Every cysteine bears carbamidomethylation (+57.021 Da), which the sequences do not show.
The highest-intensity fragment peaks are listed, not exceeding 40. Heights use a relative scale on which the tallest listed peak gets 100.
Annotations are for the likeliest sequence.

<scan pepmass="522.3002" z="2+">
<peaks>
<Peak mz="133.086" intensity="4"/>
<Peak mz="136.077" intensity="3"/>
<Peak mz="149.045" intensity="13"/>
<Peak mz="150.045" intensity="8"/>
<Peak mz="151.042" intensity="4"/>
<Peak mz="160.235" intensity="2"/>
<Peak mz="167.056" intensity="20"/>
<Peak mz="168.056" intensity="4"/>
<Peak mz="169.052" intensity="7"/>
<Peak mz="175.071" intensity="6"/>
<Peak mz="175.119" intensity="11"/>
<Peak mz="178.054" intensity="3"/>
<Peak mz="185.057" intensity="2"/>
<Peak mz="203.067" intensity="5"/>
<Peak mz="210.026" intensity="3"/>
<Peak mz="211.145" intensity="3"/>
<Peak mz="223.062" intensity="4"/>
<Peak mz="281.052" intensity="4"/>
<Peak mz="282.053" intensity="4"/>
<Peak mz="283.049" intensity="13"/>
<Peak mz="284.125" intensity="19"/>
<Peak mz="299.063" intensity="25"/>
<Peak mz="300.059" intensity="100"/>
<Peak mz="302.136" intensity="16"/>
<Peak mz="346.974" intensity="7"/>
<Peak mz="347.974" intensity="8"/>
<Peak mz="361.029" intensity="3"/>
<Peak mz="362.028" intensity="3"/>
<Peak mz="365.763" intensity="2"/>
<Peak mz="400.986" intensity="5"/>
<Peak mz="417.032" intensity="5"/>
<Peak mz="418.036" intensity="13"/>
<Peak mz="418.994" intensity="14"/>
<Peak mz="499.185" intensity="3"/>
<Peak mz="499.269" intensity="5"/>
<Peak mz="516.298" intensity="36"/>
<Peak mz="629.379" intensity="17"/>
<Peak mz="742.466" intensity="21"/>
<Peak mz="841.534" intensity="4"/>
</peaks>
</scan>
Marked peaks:
- a2, 175.071
- y1, 175.119
- b2-H2O, 185.057
- b2, 203.067
- b3-H2O, 284.125
- b3, 302.136
- y4-NH3, 499.269
- y4, 516.298
- y5, 629.379
- y6, 742.466
- y7, 841.534
Proposed sequence: DSVLLPLMR
Posterior probability: 0.99
Molecular formula: C46H82N12O13S | Mass error: +1.3 ppm | Backbone bonds with an ion: 5 of 8 | Precursor neutral mass: 1042.586 Da

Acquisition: Digestion: trypsin. Spectra were acquired on Orbitrap Fusion. Fragments with a clear isotope pattern were recalculated as singly charged ions.